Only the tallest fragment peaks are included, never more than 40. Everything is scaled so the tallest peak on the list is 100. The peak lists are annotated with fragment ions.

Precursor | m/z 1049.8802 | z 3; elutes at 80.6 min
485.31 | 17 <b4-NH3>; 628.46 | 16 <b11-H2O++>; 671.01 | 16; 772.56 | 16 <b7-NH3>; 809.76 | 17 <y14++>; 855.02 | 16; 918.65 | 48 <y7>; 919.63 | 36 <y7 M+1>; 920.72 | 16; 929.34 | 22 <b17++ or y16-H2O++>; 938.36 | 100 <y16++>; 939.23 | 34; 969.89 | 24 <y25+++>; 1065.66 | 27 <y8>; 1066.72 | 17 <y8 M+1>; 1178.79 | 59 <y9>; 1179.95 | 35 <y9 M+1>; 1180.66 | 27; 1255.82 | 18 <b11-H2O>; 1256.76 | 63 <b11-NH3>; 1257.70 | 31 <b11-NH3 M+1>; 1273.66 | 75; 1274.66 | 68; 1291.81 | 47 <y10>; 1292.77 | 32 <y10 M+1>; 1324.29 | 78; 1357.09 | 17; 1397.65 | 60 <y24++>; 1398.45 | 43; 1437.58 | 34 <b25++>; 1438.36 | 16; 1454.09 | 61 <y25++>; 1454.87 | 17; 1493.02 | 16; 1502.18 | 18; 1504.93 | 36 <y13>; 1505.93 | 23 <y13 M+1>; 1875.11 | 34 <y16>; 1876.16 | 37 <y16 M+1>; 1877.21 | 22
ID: QLLFTADNRVDPC[Carbamidomethyl]IGGVILFHETLYQK
Confidence: 90%
Calculated mass: 3146.6223 Da | Precursor mass error: -1.1 ppm | Share of listed intensity explained: 66% | Bonds covered: 10 of 26 | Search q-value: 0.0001 | From protein: Fructose-bisphosphate aldolase (ALDOA, A0A8V0X7U8) | Location: 61-87 | Observed mass: 3146.619 Da

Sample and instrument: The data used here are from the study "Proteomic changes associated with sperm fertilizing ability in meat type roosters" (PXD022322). Organism of origin: Gallus gallus. Sample conditions: material: spermatozoa. Digested with trypsin. Measured on LTQ Orbitrap Velos. Low-resolution MS/MS; allow 0.5 m/z on fragment masses.